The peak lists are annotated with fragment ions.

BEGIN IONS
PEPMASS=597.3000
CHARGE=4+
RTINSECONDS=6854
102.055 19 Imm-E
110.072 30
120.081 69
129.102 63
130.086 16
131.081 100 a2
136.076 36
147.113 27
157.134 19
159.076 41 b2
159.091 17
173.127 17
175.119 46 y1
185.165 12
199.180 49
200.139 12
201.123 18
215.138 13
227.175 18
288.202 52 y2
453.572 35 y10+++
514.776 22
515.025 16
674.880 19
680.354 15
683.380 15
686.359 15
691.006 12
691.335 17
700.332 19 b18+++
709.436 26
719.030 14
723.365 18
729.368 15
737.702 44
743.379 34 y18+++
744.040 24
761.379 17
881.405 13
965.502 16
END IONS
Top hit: SAGDVARLEEERERLEEELR - uncertain
Measured neutral mass: 2385.171 Da

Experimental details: This one is from Homo sapiens. The sample: strain: ZR-75-1; material: cultured breast cancer cells; health: breast carcinoma cell line; method: label-free LC-MS/MS, Q Exactive. The digestion used trypsin. MS/MS fragmentation: HCD.